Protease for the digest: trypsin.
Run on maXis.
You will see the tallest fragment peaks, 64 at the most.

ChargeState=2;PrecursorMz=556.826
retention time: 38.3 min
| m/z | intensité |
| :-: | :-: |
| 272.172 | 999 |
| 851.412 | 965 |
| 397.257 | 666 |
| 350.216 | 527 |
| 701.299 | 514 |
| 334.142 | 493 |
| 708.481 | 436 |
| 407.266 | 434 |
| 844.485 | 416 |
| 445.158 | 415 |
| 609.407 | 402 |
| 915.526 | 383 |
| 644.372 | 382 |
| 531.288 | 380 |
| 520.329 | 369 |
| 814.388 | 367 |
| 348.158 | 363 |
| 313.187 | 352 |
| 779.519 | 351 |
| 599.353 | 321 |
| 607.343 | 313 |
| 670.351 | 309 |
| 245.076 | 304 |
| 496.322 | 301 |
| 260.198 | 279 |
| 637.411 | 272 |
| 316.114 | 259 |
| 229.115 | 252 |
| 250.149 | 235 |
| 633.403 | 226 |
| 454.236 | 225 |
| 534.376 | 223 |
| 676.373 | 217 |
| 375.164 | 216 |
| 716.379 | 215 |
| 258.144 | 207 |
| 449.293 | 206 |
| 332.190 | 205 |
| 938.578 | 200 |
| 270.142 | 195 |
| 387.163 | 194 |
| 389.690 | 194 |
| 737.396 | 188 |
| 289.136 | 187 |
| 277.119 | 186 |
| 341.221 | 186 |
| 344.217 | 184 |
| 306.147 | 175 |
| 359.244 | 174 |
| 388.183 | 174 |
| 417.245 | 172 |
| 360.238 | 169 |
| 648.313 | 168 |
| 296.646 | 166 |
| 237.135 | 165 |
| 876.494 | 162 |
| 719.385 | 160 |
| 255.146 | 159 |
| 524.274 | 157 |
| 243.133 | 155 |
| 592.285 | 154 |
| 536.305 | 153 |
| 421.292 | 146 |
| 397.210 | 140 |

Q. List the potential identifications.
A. ADFAVLVHLK (confidence 99%)

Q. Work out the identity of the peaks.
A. 260.198 = y2 | 306.147 = a3 | 334.142 = b3 | 397.257 = y3 | 496.322 = y4 | 609.407 = y5 | 708.481 = y6 | 779.519 = y7